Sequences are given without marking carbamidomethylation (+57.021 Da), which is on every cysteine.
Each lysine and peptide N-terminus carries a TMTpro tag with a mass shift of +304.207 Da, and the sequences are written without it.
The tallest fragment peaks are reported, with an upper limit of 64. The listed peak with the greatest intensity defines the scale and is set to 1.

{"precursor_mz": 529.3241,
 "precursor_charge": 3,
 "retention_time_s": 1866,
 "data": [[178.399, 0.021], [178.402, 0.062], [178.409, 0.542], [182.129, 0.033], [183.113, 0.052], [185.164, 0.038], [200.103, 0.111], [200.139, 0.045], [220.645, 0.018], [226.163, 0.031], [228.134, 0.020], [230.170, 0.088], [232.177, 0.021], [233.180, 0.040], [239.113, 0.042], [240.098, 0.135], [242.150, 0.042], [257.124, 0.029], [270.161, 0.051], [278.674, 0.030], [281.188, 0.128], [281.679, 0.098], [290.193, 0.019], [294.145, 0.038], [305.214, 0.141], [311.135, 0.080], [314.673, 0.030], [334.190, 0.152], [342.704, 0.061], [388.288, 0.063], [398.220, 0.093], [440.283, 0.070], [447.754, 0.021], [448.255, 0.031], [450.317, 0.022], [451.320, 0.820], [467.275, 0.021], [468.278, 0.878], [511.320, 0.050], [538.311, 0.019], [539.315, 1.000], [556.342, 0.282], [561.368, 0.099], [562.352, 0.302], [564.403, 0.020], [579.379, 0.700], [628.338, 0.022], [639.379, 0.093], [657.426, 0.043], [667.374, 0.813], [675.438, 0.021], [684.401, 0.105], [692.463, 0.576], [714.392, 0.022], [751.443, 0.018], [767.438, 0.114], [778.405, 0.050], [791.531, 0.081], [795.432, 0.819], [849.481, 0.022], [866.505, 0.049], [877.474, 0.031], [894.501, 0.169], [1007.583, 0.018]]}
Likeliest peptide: YAQQVLQK
Reliability: 99%
Calculated mass: 1584.9485 Da; Share of listed intensity explained: 75%; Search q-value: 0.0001; From protein: Lactosylceramide alpha-2,3-sialyltransferase (ST3GAL5, Q9UNP4); Taxon: Homo sapiens
Interpreted peaks: [(200.103, "int. AQ"), (200.139, "int. QV-CO"), (226.163, "y1^2"), (228.134, "int. QV"), (242.150, "int. LQ"), (257.124, "int. QQ"), (281.679, "y2-NH3^2"), (290.193, "y2^2"), (305.214, "cleaved tag"), (440.283, "a1"), (451.320, "y1"), (468.278, "b1"), (511.320, "a2"), (539.315, "b2"), (561.368, "y2-H2O"), (562.352, "y2-NH3"), (579.379, "y2"), (639.379, "a3"), (667.374, "b3"), (675.438, "y3-NH3"), (692.463, "y3"), (767.438, "a4"), (778.405, "b4-NH3"), (791.531, "y4"), (795.432, "b4"), (866.505, "a5"), (877.474, "b5-NH3"), (894.501, "b5"), (1007.583, "b6")]

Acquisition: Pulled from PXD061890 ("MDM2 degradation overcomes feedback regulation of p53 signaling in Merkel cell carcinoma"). The sample was obtained from Homo sapiens. The enzyme used for digestion was trypsin. MS instrument: Orbitrap Fusion Lumos | fragmentation: HCD.